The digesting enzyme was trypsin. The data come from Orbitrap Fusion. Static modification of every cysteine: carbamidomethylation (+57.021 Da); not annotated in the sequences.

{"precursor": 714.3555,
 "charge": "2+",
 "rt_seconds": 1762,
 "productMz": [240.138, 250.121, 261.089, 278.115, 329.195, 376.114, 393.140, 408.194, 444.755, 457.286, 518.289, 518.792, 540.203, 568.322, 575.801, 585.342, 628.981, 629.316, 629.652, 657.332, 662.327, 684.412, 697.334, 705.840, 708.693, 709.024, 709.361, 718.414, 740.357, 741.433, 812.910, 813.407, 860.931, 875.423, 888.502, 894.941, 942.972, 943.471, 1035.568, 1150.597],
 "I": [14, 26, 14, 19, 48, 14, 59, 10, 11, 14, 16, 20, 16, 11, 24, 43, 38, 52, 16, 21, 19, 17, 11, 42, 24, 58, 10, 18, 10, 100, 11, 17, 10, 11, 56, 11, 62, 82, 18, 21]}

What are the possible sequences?
NYDFFGVQKPGR (near certain)

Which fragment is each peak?
250.121 [a2+], 261.089 [b2-NH3+], 278.115 [b2+], 329.195 [y3+], 376.114 [b3-NH3+], 393.140 [b3+], 444.755 [y8++], 457.286 [y4+], 518.289 [y9++], 518.792 [y9++ M+1], 540.203 [b4+], 568.322 [y5-NH3+], 575.801 [y10++], 585.342 [y5+], 657.332 [y11++], 684.412 [y6+], 705.840 [precursor-NH3++], 741.433 [y7+], 888.502 [y8+], 1035.568 [y9+], 1150.597 [y10+]

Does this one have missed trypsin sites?
None were missed.

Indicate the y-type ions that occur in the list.
y3, y4, y5, y6, y7, y8, y9, y10 and y11.